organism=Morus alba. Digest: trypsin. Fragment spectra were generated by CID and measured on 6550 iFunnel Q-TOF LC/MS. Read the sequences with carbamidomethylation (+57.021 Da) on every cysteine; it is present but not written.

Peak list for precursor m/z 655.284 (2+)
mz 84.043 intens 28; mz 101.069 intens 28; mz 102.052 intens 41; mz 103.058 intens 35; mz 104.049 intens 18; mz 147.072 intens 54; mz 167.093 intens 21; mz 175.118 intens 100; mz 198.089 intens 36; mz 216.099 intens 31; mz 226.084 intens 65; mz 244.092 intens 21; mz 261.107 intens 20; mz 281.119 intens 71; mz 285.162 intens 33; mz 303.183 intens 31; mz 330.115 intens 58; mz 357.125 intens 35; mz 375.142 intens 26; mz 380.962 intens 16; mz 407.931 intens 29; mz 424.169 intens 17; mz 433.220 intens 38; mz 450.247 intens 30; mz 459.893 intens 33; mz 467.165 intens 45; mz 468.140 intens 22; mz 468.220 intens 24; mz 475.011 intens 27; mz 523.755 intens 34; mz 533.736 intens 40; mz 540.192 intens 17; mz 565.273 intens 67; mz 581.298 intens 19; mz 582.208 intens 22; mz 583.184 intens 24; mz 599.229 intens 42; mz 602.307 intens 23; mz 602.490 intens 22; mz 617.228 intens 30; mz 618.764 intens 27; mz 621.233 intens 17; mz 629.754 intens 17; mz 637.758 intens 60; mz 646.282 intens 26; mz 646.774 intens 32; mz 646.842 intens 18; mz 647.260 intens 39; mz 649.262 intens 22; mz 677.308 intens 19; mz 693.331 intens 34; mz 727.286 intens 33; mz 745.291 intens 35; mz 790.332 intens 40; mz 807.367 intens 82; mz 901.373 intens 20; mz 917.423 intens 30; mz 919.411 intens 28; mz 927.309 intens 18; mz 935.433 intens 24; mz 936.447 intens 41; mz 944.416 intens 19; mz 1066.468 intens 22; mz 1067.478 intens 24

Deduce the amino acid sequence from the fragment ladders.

Precursor m/z = 655.284, charge = 2+, neutral mass = 1308.553 Da.

Reading from the C-terminal end, the y series starts at water plus a proton (19.018):
y1 175.118: +156.100 = R
y2 303.183: +128.065 = Q
y3 450.247: +147.064 = F
y4 565.273: +115.026 = D
y5 693.331: +128.058 = Q
y6 807.367: +114.036 = N
y7 935.433: +128.066 = Q
y8 1066.468: +131.035 = M
Delta mass, final y ion to intact peptide (MH+): 243.09 = tentatively D + Q, or E + N, or G + W, order unknown

b ions, from the N-terminus, starting at a proton (1.007):
b2 244.092: +243.085 = tentatively D + Q, or E + N, or G + W, order unknown
b ion 617.228: +373.136 = a stretch that the mass alone does not identify
b ion 745.291: +128.063 = Q

Reading, N- to C-terminus: [243.085]MQNQDFQR (unresolved stretches are given as masses).

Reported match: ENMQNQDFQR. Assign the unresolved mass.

243.085 Da is EN, whose residues add up to 243.086.
Whole peptide: calculated 1308.552 Da, measured 1308.553.

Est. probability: 99%
Interpreted peaks: 175.12 y1, 807.37 y6, 565.27 y4, 226.08 b2-18, 599.23 b5-18, 533.74 y8(2+), 433.22 y3-17, 357.13 b3-18, 745.29 b6, 693.33 y5, 727.29 b6-18, 646.77 parent-17(2+), 303.18 y2, 216.10 a2, 917.42 y7-18, 450.25 y3, 617.23 b5, 84.04 immonium E-18, 101.07 immonium Q, 646.28 parent-18(2+), 1067.48 y8 13C, 935.43 y7, 468.22 y7(2+), 1066.47 y8, 244.09 b2